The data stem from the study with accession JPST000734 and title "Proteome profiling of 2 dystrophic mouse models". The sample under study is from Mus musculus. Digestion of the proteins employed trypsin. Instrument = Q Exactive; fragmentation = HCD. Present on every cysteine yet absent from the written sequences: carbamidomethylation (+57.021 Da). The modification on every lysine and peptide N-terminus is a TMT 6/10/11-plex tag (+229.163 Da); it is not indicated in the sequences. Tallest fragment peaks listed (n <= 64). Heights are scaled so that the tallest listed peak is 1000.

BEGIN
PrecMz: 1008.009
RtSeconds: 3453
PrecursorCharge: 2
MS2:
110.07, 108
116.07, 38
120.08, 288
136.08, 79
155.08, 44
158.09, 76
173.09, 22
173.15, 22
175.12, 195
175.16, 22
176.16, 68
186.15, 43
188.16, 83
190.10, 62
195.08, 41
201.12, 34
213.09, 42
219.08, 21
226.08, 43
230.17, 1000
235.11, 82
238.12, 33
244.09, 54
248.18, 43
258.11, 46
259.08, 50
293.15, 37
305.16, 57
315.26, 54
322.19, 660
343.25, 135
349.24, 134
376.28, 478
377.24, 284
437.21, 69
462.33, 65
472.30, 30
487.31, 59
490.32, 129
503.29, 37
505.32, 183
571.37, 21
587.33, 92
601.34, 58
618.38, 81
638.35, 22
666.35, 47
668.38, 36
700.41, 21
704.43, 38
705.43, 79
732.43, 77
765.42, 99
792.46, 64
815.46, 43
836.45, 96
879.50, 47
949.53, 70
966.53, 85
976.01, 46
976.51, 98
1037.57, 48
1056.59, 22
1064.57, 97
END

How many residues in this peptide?
Its length is 14 residues.

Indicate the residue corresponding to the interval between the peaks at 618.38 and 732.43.
Spacing 114.05 -> asparagine (N), residue mass 114.04.

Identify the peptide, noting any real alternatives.
FIQNM[Oxidation]IQETLDDFR (99%)

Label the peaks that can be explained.
120.08 [imm F], 158.09 [y1-NH3], 175.12 [y1], 230.17 [intact tag], 305.16 [y2-NH3], 322.19 [y2], 349.24 [a1], 377.24 [b1], 437.21 [y3], 462.33 [a2], 490.32 [b2], 618.38 [b3], 704.43 [a4], 732.43 [b4], 815.46 [b5-CH4SO], 976.01 [precursor-CH4SO++], 976.51 [precursor-CH4SO++ iso1]

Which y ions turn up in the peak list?
y1, y2 and y3.

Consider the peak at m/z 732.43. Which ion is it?
The peak at m/z 732.43 is b4: the first 4 residues (FIQN), charge 1+.

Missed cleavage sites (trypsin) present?
Count: 0.

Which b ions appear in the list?
b1, b2, b3 and b4.